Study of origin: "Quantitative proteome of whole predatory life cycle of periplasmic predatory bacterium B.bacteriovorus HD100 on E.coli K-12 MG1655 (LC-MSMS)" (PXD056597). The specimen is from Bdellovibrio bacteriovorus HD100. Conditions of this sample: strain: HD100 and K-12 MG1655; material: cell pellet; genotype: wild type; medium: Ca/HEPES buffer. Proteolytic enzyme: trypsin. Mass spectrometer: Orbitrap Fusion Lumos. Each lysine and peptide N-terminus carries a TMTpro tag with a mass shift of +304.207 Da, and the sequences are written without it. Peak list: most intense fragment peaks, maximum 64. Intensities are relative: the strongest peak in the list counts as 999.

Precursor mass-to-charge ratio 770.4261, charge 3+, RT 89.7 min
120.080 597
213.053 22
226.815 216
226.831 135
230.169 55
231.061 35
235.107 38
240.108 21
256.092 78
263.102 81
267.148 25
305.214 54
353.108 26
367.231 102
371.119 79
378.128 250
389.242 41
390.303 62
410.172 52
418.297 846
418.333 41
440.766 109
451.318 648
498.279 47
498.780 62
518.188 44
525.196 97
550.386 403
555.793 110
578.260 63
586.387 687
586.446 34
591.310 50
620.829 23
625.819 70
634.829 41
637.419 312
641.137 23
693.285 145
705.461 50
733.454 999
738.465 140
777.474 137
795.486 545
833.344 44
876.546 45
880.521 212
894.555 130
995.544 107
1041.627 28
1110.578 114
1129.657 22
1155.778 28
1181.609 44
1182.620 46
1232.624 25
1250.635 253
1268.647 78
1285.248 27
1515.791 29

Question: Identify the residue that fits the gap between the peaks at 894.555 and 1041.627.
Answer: Peak-to-peak difference 147.072; matches phenylalanine (F), residue mass 147.068.

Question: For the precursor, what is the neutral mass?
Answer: 2308.256 Da. Working: subtract the proton mass 1.00728 from the m/z, then multiply by 3.

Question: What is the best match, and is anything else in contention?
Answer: LPAFFDDASFVGTSVK
Posterior probability: 99%

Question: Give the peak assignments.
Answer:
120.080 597 immonium F
213.053 22 ?
226.815 216 ?
226.831 135 ?
230.169 55 ?
231.061 35 DD internal
235.107 38 SF internal
240.108 21 ?
256.092 78 ?
263.102 81 FD internal
267.148 25 ?
305.214 54 whole tag
353.108 26 ?
367.231 102 ?
371.119 79 ?
378.128 250 FDD internal
389.242 41 y(5)-H2O++
390.303 62 a(1)
410.172 52 FFD internal
418.297 846 b(1)
418.333 41 ?
440.766 109 ?
451.318 648 y(1)
498.279 47 ?
498.780 62 ?
518.188 44 ?
525.196 97 FFDD internal
550.386 403 y(2)
555.793 110 ?
578.260 63 PAFFD internal
586.387 687 b(3)
586.446 34 ?
591.310 50 ?
620.829 23 ?
625.819 70 ?
634.829 41 ?
637.419 312 y(3)
641.137 23 ?
693.285 145 PAFFDD internal
705.461 50 a(4)
733.454 999 b(4)
738.465 140 y(4)
777.474 137 y(5)-H2O
795.486 545 y(5)
833.344 44 ?
876.546 45 y(6)-H2O
880.521 212 b(5)
894.555 130 y(6)
995.544 107 b(6)
1041.627 28 y(7)
1110.578 114 b(7)
1129.657 22 ?
1155.778 28 ?
1181.609 44 b(8)
1182.620 46 b(8) isotope
1232.624 25 ?
1250.635 253 b(9)-H2O
1268.647 78 b(9)
1285.248 27 ?
1515.791 29 ?

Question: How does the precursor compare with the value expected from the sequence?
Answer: The theoretical value, m/z 770.4273, yields a relative error of -1.5 ppm.

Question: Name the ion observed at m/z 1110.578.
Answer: That's b(7) at m/z 1110.578, in other words the first 7 residues (LPAFFDD), charge 1+.

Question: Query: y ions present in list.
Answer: y1, y2, y3, y4, y5, y6 and y7.